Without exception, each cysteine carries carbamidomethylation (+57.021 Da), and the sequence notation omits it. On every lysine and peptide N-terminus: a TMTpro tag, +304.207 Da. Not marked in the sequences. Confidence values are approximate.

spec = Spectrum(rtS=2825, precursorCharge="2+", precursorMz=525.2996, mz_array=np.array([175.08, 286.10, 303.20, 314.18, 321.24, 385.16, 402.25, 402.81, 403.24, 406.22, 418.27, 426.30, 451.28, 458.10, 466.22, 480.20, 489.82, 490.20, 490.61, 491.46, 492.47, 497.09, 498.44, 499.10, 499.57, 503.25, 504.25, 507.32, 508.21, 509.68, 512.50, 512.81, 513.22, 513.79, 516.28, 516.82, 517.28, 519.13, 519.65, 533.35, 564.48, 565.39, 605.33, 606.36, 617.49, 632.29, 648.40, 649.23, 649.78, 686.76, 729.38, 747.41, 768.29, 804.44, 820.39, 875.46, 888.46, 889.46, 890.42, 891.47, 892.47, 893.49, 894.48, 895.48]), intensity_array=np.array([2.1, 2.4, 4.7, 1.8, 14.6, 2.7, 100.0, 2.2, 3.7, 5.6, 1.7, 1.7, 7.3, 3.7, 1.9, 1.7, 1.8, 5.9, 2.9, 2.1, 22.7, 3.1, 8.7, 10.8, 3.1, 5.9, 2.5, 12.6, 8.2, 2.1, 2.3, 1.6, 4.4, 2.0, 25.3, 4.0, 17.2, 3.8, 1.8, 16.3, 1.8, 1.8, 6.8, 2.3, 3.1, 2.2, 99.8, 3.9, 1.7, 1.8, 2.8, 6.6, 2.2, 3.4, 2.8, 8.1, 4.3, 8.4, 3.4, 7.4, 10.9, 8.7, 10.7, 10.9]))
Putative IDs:
#1 LDDVGAR (0.99)
Molecular formula: C38[13C]7H77N11[15N]2O15
Theoretical neutral mass: 1048.5838 Da
Mass error: +0.8 ppm
Matched intensity: 55%
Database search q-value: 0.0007
Source protein: non-specific serine/threonine protein kinase (KY5_4862, A0A291QDJ8)
Protein positions: 268-274
Species: Streptomyces formicae
Neutral mass: 1048.585 Da
Residues the ladder does not order: none
Fragment ions:
175.08 → y1 +R
303.20 → y3 +GA
402.25 → y4 +V
517.28 → y5 +D
632.29 → y6 +D
418.27 → b1 +L
533.35 → b2 +D
648.40 → b3 +D
747.41 → b4 +V
804.44 → b5 +G
875.46 → b6 +A
286.10 → y3-NH3
385.16 → y4-NH3
729.38 → b4-H2O
516.28 → prec-H2O++
649.23 → b3 isotope

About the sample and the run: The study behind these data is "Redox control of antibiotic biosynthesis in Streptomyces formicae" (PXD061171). Sample source (organism): Streptomyces formicae. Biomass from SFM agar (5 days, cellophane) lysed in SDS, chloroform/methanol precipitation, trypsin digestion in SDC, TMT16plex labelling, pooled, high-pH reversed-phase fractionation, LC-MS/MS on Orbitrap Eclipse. Sample details: material: whole-cell biomass; medium: SFM agar; time: 5 days growth. Cleaved with trypsin. Spectra from Orbitrap Eclipse, fragmentation method CID. Expect fragment mass errors of up to 0.5 m/z.